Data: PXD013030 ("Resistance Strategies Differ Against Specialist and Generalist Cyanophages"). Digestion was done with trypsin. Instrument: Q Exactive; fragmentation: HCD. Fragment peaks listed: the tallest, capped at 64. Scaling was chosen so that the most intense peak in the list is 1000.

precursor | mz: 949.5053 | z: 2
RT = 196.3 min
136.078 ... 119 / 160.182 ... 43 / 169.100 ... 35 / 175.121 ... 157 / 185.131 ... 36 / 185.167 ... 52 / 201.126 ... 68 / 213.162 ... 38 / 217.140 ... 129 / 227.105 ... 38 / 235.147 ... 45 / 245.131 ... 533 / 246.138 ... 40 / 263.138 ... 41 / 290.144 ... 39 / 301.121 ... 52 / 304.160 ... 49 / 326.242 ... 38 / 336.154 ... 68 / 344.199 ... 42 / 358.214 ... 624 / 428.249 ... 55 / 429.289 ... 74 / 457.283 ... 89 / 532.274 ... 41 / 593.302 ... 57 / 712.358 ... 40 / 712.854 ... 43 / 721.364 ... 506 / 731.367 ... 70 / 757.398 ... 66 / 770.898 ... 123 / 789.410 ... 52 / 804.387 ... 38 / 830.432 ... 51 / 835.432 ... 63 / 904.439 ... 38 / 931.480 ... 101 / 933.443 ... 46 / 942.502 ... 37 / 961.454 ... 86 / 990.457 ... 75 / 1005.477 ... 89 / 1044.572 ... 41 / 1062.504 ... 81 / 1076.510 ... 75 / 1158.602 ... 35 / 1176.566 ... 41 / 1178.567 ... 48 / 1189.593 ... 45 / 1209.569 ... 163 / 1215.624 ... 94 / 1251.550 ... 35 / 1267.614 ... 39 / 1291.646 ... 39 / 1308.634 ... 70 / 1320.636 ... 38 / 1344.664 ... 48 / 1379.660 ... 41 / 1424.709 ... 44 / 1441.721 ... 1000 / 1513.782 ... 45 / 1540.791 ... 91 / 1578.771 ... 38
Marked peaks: 290.144 is y(2) +DR, 731.367 is y(6), 830.432 is y(7) +V, 931.480 is y(8) +T, 1044.572 is y(9) +L, 1158.602 is y(10) +N, 1215.624 is y(11) +G, 1344.664 is y(12) +E, 1441.721 is y(13) +P, 721.364 is y(13)^2, 1540.791 is y(14) +V, 770.898 is y(14)^2, 245.131 is b(2) +ML, 358.214 is b(3) +I, 457.283 is b(4) +V, 712.358 is y(13)-H2O^2, 712.854 is y(13)-NH3^2, 429.289 is a(4), 326.242 is int(LIV), 428.249 is int(NLTV)
Best candidate: MLIVPEGNLTVQELADR
Assignment confidence: 99%
Monoisotopic mass: 1896.9979 Da
Bond coverage: 11 of 16